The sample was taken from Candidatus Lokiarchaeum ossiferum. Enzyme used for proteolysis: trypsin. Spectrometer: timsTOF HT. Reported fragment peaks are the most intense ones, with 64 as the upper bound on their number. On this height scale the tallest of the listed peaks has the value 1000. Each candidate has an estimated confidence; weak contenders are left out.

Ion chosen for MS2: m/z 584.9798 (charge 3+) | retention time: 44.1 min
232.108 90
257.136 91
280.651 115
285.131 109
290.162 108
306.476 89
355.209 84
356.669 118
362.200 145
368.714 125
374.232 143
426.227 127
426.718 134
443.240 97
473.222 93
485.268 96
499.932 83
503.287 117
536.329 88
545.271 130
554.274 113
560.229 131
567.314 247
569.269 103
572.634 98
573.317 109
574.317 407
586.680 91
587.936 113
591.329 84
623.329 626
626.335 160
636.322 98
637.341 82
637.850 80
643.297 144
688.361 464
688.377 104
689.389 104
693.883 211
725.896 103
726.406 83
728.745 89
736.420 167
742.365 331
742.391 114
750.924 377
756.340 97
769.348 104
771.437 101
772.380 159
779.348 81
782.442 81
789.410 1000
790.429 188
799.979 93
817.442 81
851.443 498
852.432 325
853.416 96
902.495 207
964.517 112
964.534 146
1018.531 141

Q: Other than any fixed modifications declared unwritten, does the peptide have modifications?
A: No, nothing to report.

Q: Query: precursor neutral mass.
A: Result 1751.918 Da; calc: (m/z − 1.00728) × 3.

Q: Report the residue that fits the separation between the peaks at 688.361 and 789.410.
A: Difference 101.049, in line with threonine (T) (residue mass 101.048).

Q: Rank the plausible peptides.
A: FHPIQLDITNAEQVK [99%]

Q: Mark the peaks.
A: a2 = 257.14, b2 = 285.13, b6 2+ = 368.71, b7 2+ = 426.23, y8-NH3 2+ = 443.24, y4-H2O = 485.27, y4 = 503.29, PIQLD internal = 567.31, y5 = 574.32, b5 = 623.33, y6 = 688.36, y13-H2O 2+ = 725.90, b6 = 736.42, y7-NH3 = 772.38, y7 = 789.41, b7 = 851.44, y8 = 902.50, b8 = 964.52

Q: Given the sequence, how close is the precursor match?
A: By calculation the m/z is 584.9808, which means an error of -1.7 ppm.

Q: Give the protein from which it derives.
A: RmlD-like substrate binding domain-containing protein (NEF87_004321, A0ABY6HXE6), residues 41 to 55.